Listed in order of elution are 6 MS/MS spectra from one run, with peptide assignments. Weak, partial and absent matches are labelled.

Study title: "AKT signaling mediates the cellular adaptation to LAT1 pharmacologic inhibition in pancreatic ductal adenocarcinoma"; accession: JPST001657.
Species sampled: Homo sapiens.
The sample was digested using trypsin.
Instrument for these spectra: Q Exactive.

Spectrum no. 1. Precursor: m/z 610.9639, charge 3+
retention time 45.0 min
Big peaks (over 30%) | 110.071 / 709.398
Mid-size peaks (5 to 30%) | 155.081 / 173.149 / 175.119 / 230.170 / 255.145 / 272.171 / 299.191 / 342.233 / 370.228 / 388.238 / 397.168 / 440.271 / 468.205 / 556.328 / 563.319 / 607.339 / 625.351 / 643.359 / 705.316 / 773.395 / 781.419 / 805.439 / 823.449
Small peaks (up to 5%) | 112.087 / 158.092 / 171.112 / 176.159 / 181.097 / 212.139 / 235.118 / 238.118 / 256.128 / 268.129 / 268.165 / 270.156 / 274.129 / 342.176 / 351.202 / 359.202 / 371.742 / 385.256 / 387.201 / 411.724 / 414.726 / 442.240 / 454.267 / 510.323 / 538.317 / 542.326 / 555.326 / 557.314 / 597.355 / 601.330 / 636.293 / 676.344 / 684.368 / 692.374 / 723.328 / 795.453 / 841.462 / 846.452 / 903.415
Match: [+229.1629]-S[+79.9663]APASPTHPGLM[+15.9949]SPR (0.98)
Elemental formula: C72[13C]4H125N21[15N]O26PS
Precursor error: +0.0 ppm
Neutral mass: 1829.870 Da
Fragment annotation:
175.119 y1
272.171 y2
359.202 y3
676.344 y6
773.395 y7
387.201 y7(2+)
397.168 b1
468.205 b2
636.293 b4
723.328 b5
158.092 y1-17
255.145 y2-17
342.176 y3-17
442.240 y4-64
555.326 y5-64
709.398 y7-64
846.452 y8-64
370.228 b2-98
538.317 b4-98
625.351 b5-98
705.316 b5-18
823.449 b7-98
903.415 b7-18
155.081 internal PG
171.112 internal GL
235.118 internal HP
238.118 internal PAS-18
256.128 internal PAS
268.165 internal PGL
110.071 Imm-H
112.087 Imm-R-17
230.170 cleaved tag

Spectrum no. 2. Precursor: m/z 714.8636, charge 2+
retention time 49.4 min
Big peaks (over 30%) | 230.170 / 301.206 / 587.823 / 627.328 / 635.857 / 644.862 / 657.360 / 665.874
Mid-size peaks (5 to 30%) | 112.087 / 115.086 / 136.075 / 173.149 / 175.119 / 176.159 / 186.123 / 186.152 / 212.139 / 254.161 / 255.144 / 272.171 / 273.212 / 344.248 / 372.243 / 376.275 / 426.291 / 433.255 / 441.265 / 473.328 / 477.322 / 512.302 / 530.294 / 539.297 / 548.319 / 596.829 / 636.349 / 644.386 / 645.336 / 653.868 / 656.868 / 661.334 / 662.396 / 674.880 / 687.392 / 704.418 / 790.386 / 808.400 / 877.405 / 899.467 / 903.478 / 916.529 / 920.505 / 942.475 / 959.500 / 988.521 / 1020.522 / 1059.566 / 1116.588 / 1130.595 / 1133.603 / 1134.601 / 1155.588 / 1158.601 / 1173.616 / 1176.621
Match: [+229.1629]-AAS[+79.9663]ADYLRPR (0.99)
Elemental formula: C56[13C]4H99N17[15N]O20P
Precursor error: +0.1 ppm
Neutral mass: 1427.713 Da
Fragment annotation:
175.119 y1
272.171 y2
704.418 y5
301.206 b1
372.243 b2
254.161 y2-18
255.144 y2-17
687.392 y5-17
959.500 y8-98
441.265 b3-98
512.302 b4-98
627.328 b5-98
790.386 b6-98
903.478 b7-98
1059.566 b8-98
530.294 b8-98(2+)
273.212 a1
344.248 a2
665.874 prec-98(2+)
433.255 internal YLR
112.087 Imm-R-17
136.075 Imm-Y
230.170 cleaved tag

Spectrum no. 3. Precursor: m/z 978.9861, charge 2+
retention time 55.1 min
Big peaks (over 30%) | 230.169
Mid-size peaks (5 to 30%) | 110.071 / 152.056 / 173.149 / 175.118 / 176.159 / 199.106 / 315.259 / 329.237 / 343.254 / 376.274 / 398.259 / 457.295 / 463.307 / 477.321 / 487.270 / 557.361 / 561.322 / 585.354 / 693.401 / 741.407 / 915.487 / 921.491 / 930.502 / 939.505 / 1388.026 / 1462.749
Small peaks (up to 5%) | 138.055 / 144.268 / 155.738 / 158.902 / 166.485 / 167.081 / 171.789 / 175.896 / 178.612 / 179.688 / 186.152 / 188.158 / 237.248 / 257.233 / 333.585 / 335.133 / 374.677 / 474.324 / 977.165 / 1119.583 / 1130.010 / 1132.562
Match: [+229.1629]-LNQSS[+79.9663]PDNVTDTK[+229.1629] (0.70); else [+229.1629]-LNQS[+79.9663]SPDNVTDTK[+229.1629] (0.30)
Neutral mass: 1955.958 Da
Fragment annotation (top candidate):
376.274 y1
477.321 y2
693.401 y4
343.254 b1
457.295 b2
585.354 b3
741.407 b5-98
315.259 a1
557.361 a3
230.169 cleaved tag

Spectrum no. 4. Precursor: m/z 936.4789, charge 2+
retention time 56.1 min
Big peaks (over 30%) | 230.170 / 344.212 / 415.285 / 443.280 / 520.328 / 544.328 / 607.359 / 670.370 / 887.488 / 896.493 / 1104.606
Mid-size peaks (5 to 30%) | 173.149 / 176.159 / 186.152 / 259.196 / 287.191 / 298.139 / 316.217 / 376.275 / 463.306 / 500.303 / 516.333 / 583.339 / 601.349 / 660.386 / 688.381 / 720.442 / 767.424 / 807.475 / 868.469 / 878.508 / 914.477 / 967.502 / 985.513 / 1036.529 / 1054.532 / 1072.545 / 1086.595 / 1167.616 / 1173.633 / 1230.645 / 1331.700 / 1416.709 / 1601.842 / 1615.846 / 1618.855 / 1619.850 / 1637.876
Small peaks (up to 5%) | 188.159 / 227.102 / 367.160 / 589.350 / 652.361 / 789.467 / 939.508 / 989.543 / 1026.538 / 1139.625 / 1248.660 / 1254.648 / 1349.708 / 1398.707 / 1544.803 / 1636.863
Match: [+229.1629]-GGVTGS[+79.9663]PEASISGSK[+229.1629] (0.90); else [+229.1629]-GGVTGSPEAS[+79.9663]ISGSK[+229.1629] (0.10)
Elemental formula: C70[13C]8H133N18[15N]2O30P
Precursor error: -0.6 ppm
Neutral mass: 1870.943 Da
Fragment annotation (top candidate):
376.275 y1
463.306 y2
520.328 y3
607.359 y4
720.442 y5
807.475 y6
878.508 y7
1104.606 y9
287.191 b1
344.212 b2
443.280 b3
544.328 b4
601.349 b5
589.350 y4-18
789.467 y6-18
989.543 y8-18
1086.595 y9-18
1173.633 y10-98
1230.645 y11-98
1331.700 y12-98
583.339 b5-18
670.370 b6-98
767.424 b7-98
967.502 b9-98
1054.532 b10-98
1167.616 b11-98
1254.648 b12-98
1398.707 b14-98
259.196 a1
316.217 a2
415.285 a3
516.333 a4
887.488 prec-98(2+)
227.102 internal PE
298.139 internal PEA
230.170 cleaved tag

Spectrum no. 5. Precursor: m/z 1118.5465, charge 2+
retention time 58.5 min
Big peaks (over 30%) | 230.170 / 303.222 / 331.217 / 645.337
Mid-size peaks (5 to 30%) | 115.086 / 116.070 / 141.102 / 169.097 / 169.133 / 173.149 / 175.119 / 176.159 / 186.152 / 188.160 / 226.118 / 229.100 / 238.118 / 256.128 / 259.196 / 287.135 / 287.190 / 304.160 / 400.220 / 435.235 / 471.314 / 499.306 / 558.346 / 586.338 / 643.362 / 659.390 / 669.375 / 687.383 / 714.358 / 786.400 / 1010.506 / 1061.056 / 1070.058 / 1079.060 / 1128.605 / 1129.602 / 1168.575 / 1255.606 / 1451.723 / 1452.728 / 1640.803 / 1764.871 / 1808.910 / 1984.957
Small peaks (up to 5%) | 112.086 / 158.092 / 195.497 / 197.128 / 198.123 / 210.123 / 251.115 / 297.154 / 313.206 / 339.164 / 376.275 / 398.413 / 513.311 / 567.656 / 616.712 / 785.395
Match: [+229.1629]-TPASTPVSGTPQAS[+79.9663]PMIER (0.99)
Elemental formula: C89[13C]4H156N24[15N]O34PS
Precursor error: -1.1 ppm
Neutral mass: 2235.078 Da
Fragment annotation:
175.119 y1
304.160 y2
645.337 y5
331.217 b1
499.306 b3
586.338 b4
687.383 b5
1128.605 b10
158.092 y1-17
287.135 y2-17
400.220 y3-17
714.358 y6-98
785.395 y7-98
1010.506 y9-98
1168.575 y11-98
1255.606 y12-98
1451.723 y14-98
669.375 b5-18
303.222 a1
471.314 a3
558.346 a4
659.390 a5
141.102 internal PA-28
169.097 internal PA
169.133 internal PV-28
197.128 internal PV
198.123 internal PQ-28
226.118 internal PQ
229.100 internal PM
238.118 internal PAS-18
256.128 internal PAS
297.154 internal PQA
112.086 Imm-R-17
230.170 cleaved tag
1129.602 b10 isotope

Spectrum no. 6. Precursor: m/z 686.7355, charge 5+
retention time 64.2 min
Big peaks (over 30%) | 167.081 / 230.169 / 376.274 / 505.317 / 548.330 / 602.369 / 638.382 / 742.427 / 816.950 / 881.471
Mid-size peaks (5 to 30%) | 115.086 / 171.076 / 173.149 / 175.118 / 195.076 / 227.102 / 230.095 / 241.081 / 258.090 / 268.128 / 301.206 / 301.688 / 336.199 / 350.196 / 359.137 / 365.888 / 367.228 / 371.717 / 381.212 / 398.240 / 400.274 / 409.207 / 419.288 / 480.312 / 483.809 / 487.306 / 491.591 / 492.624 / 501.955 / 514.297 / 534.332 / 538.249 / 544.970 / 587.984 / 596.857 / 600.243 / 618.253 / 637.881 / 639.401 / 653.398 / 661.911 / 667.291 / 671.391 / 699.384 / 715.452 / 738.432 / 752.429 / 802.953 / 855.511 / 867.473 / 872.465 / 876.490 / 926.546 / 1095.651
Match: [+229.1629]-HIK[+229.1629]EEPLS[+79.9663]EEEPC[+57.0215]TSTAIAS[+79.9663]PEK[+229.1629] (0.99)
Elemental formula: C133[13C]12H238N31[15N]3O54P2S
Precursor error: -0.6 ppm
Neutral mass: 3428.641 Da
Fragment annotation:
376.274 y1
505.317 y2
602.369 y3
301.688 y3(2+)
367.228 b1
480.312 b2
419.288 b3(2+)
483.809 b4(2+)
1095.651 b5
548.330 b5(2+)
365.888 b5(3+)
596.857 b6(2+)
398.240 b6(3+)
653.398 b7(2+)
487.306 y2-18
671.391 y4-98
336.199 y4-98(2+)
742.427 y5-98
371.717 y5-98(2+)
855.511 y6-98
926.546 y7-98
514.297 y8-98(2+)
752.429 b9-98(2+)
816.950 b10-98(2+)
881.471 b11-98(2+)
227.102 internal EP
230.095 internal PC[+57.0215]-28
258.090 internal PC[+57.0215]
359.137 internal PC[+57.0215]T
618.253 internal PC[+57.0215]TSTA
230.169 cleaved tag